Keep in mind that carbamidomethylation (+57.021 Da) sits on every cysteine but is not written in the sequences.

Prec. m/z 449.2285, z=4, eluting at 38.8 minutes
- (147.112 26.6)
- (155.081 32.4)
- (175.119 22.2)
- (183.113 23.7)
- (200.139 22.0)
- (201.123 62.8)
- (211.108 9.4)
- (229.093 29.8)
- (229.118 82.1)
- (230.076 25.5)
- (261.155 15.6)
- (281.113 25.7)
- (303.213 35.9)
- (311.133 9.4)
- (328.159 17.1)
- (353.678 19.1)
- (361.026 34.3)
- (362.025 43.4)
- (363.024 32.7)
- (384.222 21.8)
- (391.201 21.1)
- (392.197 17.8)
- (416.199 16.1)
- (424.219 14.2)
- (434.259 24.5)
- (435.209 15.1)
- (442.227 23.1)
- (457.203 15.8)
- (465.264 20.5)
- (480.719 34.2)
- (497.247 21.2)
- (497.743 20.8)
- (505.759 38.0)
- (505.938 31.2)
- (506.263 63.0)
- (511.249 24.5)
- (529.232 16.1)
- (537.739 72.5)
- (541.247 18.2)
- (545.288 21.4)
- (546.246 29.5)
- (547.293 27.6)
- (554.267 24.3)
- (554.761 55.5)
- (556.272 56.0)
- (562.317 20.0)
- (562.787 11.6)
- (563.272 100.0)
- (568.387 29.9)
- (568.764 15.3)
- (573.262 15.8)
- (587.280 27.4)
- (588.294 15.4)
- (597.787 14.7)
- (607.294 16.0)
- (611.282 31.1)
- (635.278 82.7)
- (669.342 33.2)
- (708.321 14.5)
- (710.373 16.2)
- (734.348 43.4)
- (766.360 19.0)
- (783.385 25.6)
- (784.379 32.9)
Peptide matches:
1. VEVNNLN[+0.9840]NLNNHDRK (prob. 0.80)
2. VEVNNLNN[+0.9840]LNNHDRK (prob. 0.10)
The peaks do not settle the modification site.
Protein match: Eukaryotic translation initiation factor 4E-binding protein 2 (EIF4EBP2, Q13542); Protein's organism: Homo sapiens; Neutral mass: 1792.885 Da
Matched peaks (first sequence): 563.272: y9 2+, 229.118: b2, 201.123: a2, 556.272: b5, 554.761: y9-NH3 2+, 505.759: y8 2+, 303.213: y2, 669.342: y5, 784.379: b7, 147.112: y1, 783.385: y6, 554.267: y9-H2O 2+, 442.227: b4, 497.247: y8-NH3 2+, 392.197: y6 2+, 328.159: VNN internal, 457.203: EVNN internal, 424.219: b4-H2O, 211.108: b2-H2O

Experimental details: Source organism: Homo sapiens. Sample details: strain: NB4; material: cells; medium: RPMI-1640; method: label-free nanoLC-MS/MS, Q Exactive, Top10 HCD. The proteins had been digested by trypsin. Fragmentation used: HCD.